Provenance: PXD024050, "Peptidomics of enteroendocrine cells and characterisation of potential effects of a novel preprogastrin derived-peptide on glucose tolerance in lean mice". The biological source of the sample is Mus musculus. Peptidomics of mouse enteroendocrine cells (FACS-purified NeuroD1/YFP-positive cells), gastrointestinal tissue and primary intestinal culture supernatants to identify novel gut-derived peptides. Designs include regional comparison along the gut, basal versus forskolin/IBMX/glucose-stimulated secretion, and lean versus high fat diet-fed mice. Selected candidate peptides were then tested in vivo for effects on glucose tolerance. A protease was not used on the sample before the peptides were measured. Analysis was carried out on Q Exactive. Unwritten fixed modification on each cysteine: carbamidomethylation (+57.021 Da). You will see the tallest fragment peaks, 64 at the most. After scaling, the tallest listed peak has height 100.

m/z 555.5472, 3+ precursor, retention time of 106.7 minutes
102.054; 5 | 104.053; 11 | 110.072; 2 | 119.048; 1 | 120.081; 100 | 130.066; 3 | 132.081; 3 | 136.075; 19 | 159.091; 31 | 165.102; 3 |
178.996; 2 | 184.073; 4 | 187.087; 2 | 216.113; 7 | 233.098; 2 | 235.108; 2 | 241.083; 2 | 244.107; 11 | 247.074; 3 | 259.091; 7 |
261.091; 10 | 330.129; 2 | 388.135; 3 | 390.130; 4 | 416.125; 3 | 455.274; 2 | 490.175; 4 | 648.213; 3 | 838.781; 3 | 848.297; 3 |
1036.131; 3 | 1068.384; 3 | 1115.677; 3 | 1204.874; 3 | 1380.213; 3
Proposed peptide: MEEEEEAYGWMDF-[-0.9840], 99%
Mods: amidation on the C-terminus; Theoretical neutral mass: 1663.6171 Da; Mass error: +1.6 ppm; Share of listed intensity explained: 87%; Source protein: Gastrin (Gast, P48757); Protein positions: 80-92; Organism: Mus musculus; Precursor neutral mass: 1663.620 Da; Residues whose order the peaks leave open: M1-E2, E6-A7, Y8-G9, W10-D12
Ions assigned: 165.102 -> y1, 261.091 -> b2, 390.130 -> b3, 648.213 -> b5, 848.297 -> b7, 1068.384 -> b9, 233.098 -> a2, 216.113 -> GW-CO internal, 235.108 -> AY internal, 241.083 -> EE-H2O internal, 244.107 -> GW internal, 247.074 -> MD internal, 259.091 -> EE internal, 330.129 -> EEA internal, 388.135 -> EEE internal, 490.175 -> GWMD internal, 102.054 -> Imm-E, 104.053 -> Imm-M, 120.081 -> Imm-F, 136.075 -> Imm-Y, 159.091 -> Imm-W